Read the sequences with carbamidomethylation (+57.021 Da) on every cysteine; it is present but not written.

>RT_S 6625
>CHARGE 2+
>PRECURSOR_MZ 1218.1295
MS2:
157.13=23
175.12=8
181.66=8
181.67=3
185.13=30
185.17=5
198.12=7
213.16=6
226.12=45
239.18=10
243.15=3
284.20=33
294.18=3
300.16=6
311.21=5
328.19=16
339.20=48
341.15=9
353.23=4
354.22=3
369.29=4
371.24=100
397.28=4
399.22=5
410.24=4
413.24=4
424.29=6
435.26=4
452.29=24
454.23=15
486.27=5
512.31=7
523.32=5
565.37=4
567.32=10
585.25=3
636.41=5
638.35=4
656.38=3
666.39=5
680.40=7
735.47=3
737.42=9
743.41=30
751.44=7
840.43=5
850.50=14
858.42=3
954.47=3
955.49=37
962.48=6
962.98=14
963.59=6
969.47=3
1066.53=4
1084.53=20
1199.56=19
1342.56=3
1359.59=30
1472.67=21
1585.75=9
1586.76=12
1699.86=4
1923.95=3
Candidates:
1) ALVLDPQIILCDEPDSGLDPVR (99%)
Elemental formula: C106H175N27O36S | Calculated mass: 2434.2414 Da | Precursor mass error: +1.3 ppm | Bonds covered: 16 of 21 | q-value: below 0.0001 | Protein match: Probable ribonucleotide transport ATP-binding protein mkl (mkl, P9WQL5) | Position in protein: 177-198 | Neutral mass: 2434.244 Da
Annotation: y1 +R = 175.12, y3 +PV = 371.24, y4 +D = 486.27, y6 +GL = 656.38, y7 +S = 743.41, y9 +PD = 955.49, y10 +E = 1084.53, y11 +D = 1199.56, y12 +C = 1359.59, y13 +L = 1472.67, y14 +I = 1585.75, y17 +PQI = 1923.95, y17(2+) = 962.48, b2 +AL = 185.13, b3 +V = 284.20, b4 +L = 397.28, b5 +D = 512.31, b7 +PQ = 737.42, b8 +I = 850.50, b9 +I = 963.59, y3-NH3 = 354.22, y8-H2O = 840.43, y12-NH3 = 1342.56, a2 = 157.13, a4 = 369.29, internal LV-CO = 185.17, internal PQ-CO = 198.12, internal LV = 213.16, internal PQ = 226.12, internal VLD = 328.19, internal PQI = 339.20, internal DPQ = 341.15, internal PQII = 452.29, internal LDPQ = 454.23, internal PQIIL = 565.37, internal PDSGLD = 585.25, y17(2+) 13C = 962.98, y14 13C = 1586.76

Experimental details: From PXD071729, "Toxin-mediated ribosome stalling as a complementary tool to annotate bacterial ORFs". The sample derives from Mycobacterium tuberculosis H37Rv. Proteins were proteolysed with trypsin. The mass spectrometer used for acquisition was Orbitrap Eclipse.